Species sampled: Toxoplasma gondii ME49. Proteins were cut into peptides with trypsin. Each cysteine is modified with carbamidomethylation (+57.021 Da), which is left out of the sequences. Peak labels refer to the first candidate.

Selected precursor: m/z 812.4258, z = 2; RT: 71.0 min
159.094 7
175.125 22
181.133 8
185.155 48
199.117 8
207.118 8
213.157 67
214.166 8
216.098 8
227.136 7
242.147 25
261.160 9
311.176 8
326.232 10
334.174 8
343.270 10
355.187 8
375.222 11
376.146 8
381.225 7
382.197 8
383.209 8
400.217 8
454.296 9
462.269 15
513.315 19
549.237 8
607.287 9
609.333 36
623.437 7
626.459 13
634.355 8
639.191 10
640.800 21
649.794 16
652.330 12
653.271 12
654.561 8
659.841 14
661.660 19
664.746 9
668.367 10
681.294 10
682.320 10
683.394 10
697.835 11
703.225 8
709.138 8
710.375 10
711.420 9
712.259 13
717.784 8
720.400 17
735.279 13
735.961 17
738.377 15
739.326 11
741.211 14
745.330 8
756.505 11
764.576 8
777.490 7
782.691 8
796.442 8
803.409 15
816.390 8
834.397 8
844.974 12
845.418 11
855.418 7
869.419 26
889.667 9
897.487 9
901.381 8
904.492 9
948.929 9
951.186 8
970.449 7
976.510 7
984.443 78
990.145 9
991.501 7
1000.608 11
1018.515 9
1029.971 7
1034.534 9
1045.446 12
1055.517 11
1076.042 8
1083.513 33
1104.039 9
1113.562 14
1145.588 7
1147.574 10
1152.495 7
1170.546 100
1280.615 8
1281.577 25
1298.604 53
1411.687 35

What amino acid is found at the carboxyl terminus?
Arginine [R].

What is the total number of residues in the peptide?
14 residues long.

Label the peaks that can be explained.
- y4, 462.269
- y5 +F, 609.333
- y6 +E, 738.377
- y7 +M, 869.419
- y8 +D, 984.443
- y9 +V, 1083.513
- y10 +S, 1170.546
- y11 +Q, 1298.604
- y12 +L, 1411.687
- b2 +VL, 213.157
- b4 +LQ, 454.296
- y11-17, 1281.577
- y11-18^2, 640.800
- y12-17^2, 697.835
- p-18^2, 803.409

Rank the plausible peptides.
VLLQSVDMEFSSLR, probability 99%

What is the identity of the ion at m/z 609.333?
Identity of m/z 609.333: y5 - the last 5 residues (FSSLR), charge 1+.

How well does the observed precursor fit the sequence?
The expected m/z is 812.4242, making the error +2.0 ppm.

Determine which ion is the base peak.
Peak at m/z 1170.546, assigned y10: the last 10 residues (SVDMEFSSLR), charge 1+.

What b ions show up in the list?
b2 and b4.